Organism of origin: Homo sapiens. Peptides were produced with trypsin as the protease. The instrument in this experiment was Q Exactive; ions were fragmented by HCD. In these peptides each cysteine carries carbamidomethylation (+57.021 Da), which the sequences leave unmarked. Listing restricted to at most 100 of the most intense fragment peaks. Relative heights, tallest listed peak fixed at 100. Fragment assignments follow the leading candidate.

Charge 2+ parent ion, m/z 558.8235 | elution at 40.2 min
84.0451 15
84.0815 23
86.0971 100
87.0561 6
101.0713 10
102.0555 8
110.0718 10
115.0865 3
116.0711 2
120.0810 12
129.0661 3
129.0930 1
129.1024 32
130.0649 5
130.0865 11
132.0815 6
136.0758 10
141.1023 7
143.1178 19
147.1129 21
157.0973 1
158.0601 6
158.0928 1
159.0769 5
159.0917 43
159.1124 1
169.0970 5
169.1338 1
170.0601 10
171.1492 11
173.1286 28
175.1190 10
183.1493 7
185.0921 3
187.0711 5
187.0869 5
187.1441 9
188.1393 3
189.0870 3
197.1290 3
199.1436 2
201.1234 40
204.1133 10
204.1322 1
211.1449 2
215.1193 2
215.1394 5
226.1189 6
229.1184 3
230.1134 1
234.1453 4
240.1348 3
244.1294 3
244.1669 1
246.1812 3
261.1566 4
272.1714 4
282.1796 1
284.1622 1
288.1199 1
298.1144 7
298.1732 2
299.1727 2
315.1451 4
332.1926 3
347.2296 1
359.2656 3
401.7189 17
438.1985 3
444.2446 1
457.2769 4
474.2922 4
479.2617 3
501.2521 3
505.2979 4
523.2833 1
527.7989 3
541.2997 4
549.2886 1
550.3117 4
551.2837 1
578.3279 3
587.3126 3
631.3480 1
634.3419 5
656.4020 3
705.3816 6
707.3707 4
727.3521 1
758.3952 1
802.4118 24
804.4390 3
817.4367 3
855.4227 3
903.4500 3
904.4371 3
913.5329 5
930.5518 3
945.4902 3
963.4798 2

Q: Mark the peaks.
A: 84.0451 (Imm-Q-NH3) | 84.0815 (Imm-K-NH3) | 86.0971 (Imm-L/I) | 101.0713 (Imm-Q) | 129.1024 (y1-H2O) | 130.0865 (y1-NH3) | 147.1129 (y1) | 159.0917 (Imm-W) | 246.1812 (y2) | 315.1451 (b2) | 359.2656 (y3) | 444.2446 (int(SLKD)) | 457.2769 (int(QSLK)) | 474.2922 (y4) | 550.3117 (precursor-NH3++) | 913.5329 (y8-NH3)

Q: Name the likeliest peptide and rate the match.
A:
- WQSLKDLVK (firm)

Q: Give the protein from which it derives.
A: Heterogeneous nuclear ribonucleoprotein M (HNRNPM, P52272), residues 84 to 92.

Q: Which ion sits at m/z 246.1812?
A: Identity of m/z 246.1812: y2 - the last 2 residues (VK), charge 1+.